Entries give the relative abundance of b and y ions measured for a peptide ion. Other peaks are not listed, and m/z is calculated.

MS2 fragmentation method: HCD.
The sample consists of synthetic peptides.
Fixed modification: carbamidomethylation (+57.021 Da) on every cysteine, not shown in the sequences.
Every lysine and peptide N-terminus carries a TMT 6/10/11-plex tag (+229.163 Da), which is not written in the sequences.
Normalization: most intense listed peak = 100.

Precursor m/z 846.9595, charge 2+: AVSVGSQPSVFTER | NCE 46
m/z 175.119 abundance 54 ann y1
m/z 301.207 abundance 100 ann b1
m/z 304.162 abundance 9 ann y2
m/z 400.276 abundance 44 ann b2
m/z 405.209 abundance 5 ann y3
m/z 487.308 abundance 52 ann b3
m/z 552.278 abundance 5 ann y4
m/z 586.376 abundance 15 ann b4
m/z 643.398 abundance 22 ann b5
m/z 651.346 abundance 2 ann y5
m/z 730.430 abundance 11 ann b6
m/z 738.378 abundance 1 ann y6
m/z 835.431 abundance 6 ann y7
m/z 858.488 abundance 8 ann b7
m/z 1107.543 abundance 2 ann y10
m/z 1293.643 abundance 1 ann y12

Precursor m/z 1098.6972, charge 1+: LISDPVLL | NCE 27
m/z 343.254 abundance 12 ann b1
m/z 344.254 abundance 5 ann y3
m/z 441.307 abundance 3 ann y4
m/z 456.338 abundance 19 ann b2
m/z 543.370 abundance 9 ann b3
m/z 658.397 abundance 100 ann b4
m/z 755.450 abundance 2 ann b5
m/z 756.450 abundance 5 ann y7
m/z 854.518 abundance 12 ann b6
m/z 967.603 abundance 7 ann b7

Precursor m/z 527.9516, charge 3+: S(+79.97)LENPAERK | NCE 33
m/z 266.692 abundance 38 ann y2(2+)
m/z 331.213 abundance 4 ann y3(2+)
m/z 366.732 abundance 1 ann y4(2+)
m/z 376.276 abundance 18 ann y1
m/z 397.169 abundance 17 ann b1
m/z 415.258 abundance 48 ann y5(2+)
m/z 472.280 abundance 100 ann y6(2+)
m/z 510.253 abundance 3 ann b2
m/z 536.801 abundance 20 ann y7(2+)
m/z 593.343 abundance 40 ann y8(2+)
m/z 603.789 abundance 6 ann b8(2+)
m/z 639.295 abundance 16 ann b3
m/z 753.338 abundance 24 ann b4
m/z 1050.471 abundance 1 ann b7

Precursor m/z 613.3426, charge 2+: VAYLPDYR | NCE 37
m/z 175.119 abundance 15 ann y1
m/z 329.239 abundance 14 ann b1
m/z 338.182 abundance 100 ann y2
m/z 400.276 abundance 18 ann b2
m/z 550.262 abundance 4 ann y4
m/z 563.339 abundance 36 ann b3
m/z 663.346 abundance 2 ann y5
m/z 676.423 abundance 24 ann b4
m/z 826.409 abundance 3 ann y6
m/z 888.503 abundance 29 ann b6
m/z 897.446 abundance 10 ann y7

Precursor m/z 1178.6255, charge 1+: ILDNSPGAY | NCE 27
m/z 343.254 abundance 15 ann b1
m/z 407.193 abundance 11 ann y4
m/z 456.338 abundance 17 ann b2
m/z 494.225 abundance 2 ann y5
m/z 571.365 abundance 60 ann b3
m/z 685.408 abundance 31 ann b4
m/z 772.440 abundance 100 ann b5
m/z 836.378 abundance 5 ann y8
m/z 869.493 abundance 3 ann b6
m/z 926.514 abundance 10 ann b7
m/z 997.552 abundance 39 ann b8

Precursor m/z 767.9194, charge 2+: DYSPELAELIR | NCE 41
m/z 175.119 abundance 100 ann y1
m/z 288.203 abundance 13 ann y2
m/z 345.197 abundance 100 ann b1
m/z 401.287 abundance 38 ann y3
m/z 508.260 abundance 38 ann b2
m/z 530.330 abundance 7 ann y4
m/z 595.292 abundance 64 ann b3
m/z 601.367 abundance 10 ann y5
m/z 692.345 abundance 3 ann b4
m/z 714.451 abundance 30 ann y6
m/z 821.388 abundance 97 ann b5
m/z 843.493 abundance 4 ann y7
m/z 934.472 abundance 27 ann b6
m/z 940.546 abundance 26 ann y8
m/z 1005.509 abundance 20 ann b7
m/z 1027.578 abundance 13 ann y9
m/z 1134.552 abundance 22 ann b8
m/z 1190.642 abundance 37 ann y10
m/z 1247.636 abundance 3 ann b9
m/z 1360.720 abundance 4 ann b10

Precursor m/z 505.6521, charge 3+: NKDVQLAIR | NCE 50
m/z 175.119 abundance 58 ann y1
m/z 288.203 abundance 5 ann y2
m/z 344.213 abundance 11 ann b1
m/z 351.239 abundance 6 ann b2(2+)
m/z 359.240 abundance 7 ann y3
m/z 408.753 abundance 100 ann b3(2+)
m/z 458.287 abundance 21 ann b4(2+)
m/z 472.324 abundance 8 ann y4
m/z 522.316 abundance 21 ann b5(2+)
m/z 578.858 abundance 1 ann b6(2+)
m/z 600.383 abundance 5 ann y5
m/z 699.451 abundance 20 ann y6
m/z 701.471 abundance 1 ann b2
m/z 814.478 abundance 5 ann y7
m/z 816.498 abundance 6 ann b3
m/z 915.566 abundance 2 ann b4
m/z 1043.625 abundance 1 ann b5